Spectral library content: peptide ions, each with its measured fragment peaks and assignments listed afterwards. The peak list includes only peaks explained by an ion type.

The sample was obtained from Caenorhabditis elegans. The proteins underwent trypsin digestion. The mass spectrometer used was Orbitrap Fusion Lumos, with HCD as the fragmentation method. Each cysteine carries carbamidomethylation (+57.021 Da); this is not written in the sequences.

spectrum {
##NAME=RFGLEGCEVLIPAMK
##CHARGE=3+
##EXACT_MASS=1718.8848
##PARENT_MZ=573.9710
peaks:
120.081, 24 [imm(F)]
129.103, 16 [y1-H2O]
147.113, 20 [y1]
446.245, 100 [y4]
474.285, 21 [b4]
559.324, 17 [y5]
603.329, 29 [b5]
660.352, 29 [b6]
672.414, 40 [y6]
820.380, 16 [b7]
949.428, 56 [b8]
1048.488, 12 [b9]
}
Posterior probability: 99%

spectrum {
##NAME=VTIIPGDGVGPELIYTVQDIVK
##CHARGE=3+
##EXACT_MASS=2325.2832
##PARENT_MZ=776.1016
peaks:
136.076, 10 [imm(Y)]
147.113, 7 [y1]
173.128, 6 [a2]
183.113, 10 [b2-H2O]
199.181, 14 [internal II-CO]
201.124, 14 [b2]
215.140, 5 [internal TI]
227.103, 6 [internal PE]
227.176, 5 [internal II]
244.092, 7 [internal QD]
246.183, 9 [y2]
270.109, 9 [internal PGD]
284.124, 7 [internal GPE]
296.198, 100 [b3-H2O]
314.209, 24 [b3]
327.130, 17 [internal PGDG]
343.162, 7 [internal VQD]
357.176, 6 [internal QDI]
359.266, 5 [y3]
397.208, 5 [internal GPEL]
399.298, 13 [a4]
426.200, 25 [internal PGDGV]
427.293, 20 [b4]
474.294, 12 [y4]
585.326, 6 [y5-NH3]
602.354, 17 [y5]
701.423, 25 [y6]
802.468, 48 [y7]
852.483, 11 [b9]
909.502, 6 [b10]
941.510, 7 [y18-H2O++]
947.522, 7 [y8-H2O]
948.505, 5 [y8-NH3]
950.512, 20 [y18++]
951.011, 25 [y18++ iso1]
965.532, 91 [y8]
1078.616, 29 [y9]
1117.586, 6 [b12-H2O]
1135.596, 17 [b12]
1191.698, 7 [y10]
1248.686, 5 [b13]
1320.742, 5 [y11]
1417.802, 8 [y12]
1418.813, 8 [y12 iso1]
1474.823, 16 [y13]
}
Posterior probability: 99%

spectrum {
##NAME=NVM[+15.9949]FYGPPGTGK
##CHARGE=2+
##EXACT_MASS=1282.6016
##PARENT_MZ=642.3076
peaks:
120.081, 8 [imm(F)]
129.103, 6 [y1-H2O]
136.076, 7 [imm(Y)]
147.113, 7 [y1]
186.124, 63 [a2]
187.108, 9 [y2-NH3]
204.135, 10 [y2]
214.119, 27 [b2]
267.116, 17 [internal M[+15.9949]F-CO]
295.110, 13 [internal M[+15.9949]F]
297.154, 8 [b3-CH4SO]
305.185, 9 [y3]
343.146, 7 [b3-H2O]
344.127, 6 [b3-NH3]
361.156, 45 [b3]
410.207, 9 [internal PPGTG]
441.252, 9 [y5-H2O]
459.257, 19 [y5]
508.222, 12 [b4]
556.311, 78 [y6]
610.310, 8 [p-CH4SO++]
613.333, 100 [y7]
776.396, 65 [y8]
923.463, 60 [y9]
1006.502, 34 [y10-CH4SO]
1070.497, 36 [y10]
}
Posterior probability: 99%

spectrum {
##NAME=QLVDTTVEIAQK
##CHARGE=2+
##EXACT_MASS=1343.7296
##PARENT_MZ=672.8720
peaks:
129.103, 23 [y1-H2O]
130.086, 23 [y1-NH3]
147.113, 53 [y1]
214.155, 66 [a2]
224.140, 21 [b2-H2O]
242.152, 44 [b2]
258.145, 31 [y2-NH3]
275.172, 16 [y2]
324.195, 22 [b3-NH3]
341.222, 18 [b3]
346.211, 55 [y3]
459.297, 30 [y4]
588.342, 31 [y5]
663.871, 61 [p-H2O++]
687.411, 23 [y6]
788.449, 38 [y7]
868.443, 33 [b8-H2O]
889.497, 37 [y8]
1004.530, 100 [y9]
1052.569, 25 [b10-H2O]
1103.591, 52 [y10]
}
Posterior probability: 99%

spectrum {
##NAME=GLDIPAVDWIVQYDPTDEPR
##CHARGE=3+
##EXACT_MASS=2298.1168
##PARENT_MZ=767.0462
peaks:
136.076, 17 [imm(Y)]
143.118, 17 [a2]
171.113, 20 [b2]
272.173, 27 [y2]
286.141, 66 [b3]
383.195, 30 [internal PAVD]
401.221, 11 [y3]
415.201, 17 [internal DWI]
569.277, 19 [internal PAVDW]
714.345, 100 [y6]
829.369, 32 [y7]
992.428, 36 [y8]
1103.484, 15 [y9-NH3]
1120.501, 38 [y9]
1219.562, 31 [y10]
1332.653, 16 [y11]
}
Posterior probability: 99%